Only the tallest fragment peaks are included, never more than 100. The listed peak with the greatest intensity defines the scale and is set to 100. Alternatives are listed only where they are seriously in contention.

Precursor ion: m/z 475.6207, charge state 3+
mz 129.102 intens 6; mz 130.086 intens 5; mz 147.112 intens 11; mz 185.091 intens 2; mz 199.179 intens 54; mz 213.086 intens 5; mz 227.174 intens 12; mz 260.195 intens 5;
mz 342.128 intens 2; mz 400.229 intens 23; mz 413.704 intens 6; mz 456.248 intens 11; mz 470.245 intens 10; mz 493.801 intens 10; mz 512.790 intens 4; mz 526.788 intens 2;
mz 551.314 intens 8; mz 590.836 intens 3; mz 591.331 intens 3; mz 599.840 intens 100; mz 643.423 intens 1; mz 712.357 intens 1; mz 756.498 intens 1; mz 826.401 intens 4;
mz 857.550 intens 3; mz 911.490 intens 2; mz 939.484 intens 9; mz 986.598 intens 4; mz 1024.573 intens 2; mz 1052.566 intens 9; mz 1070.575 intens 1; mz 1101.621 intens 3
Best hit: LIPDETLRNILK
Confidence: 99%
Modified residues: none; Chemical formula: C64H113N17O19; Monoisotopic mass: 1423.8399 Da; Mass error: +0.3 ppm; Intensity explained: 85%; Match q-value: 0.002; Order not shown by the fragments: R8-N9
Annotation: y_1 (147.112) | y_2 (260.195) | y_5 (643.423) | y_6 (756.498) | y_7 (857.550) | y_8 (986.598) | y_8++ (493.801) | y_9 (1101.621) | y_9++ (551.314) | y_10++ (599.840) | y_10+++ (400.229) | b_2 (227.174) | b_9 (1052.566) | b_9++ (526.788) | y_1-H2O (129.102) | y_1-NH3 (130.086) | y_10-H2O++ (590.836) | y_10-NH3++ (591.331) | a_2 (199.179) | a_9 (1024.573) | internal-PD-CO (185.091) | internal-PD (213.086) | internal-PDE (342.128) | internal-PDETLR (712.357)

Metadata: Sample conditions: organism: Tityus metuendus; material: crude soluble venom; extract: multi-enzymatic limited digestion (trypsin, Glu-C, chymotrypsin); method: nanoLC-MS/MS, Q Exactive Plus, positive mode, DDA Top12. Ion dissociation was performed by HCD.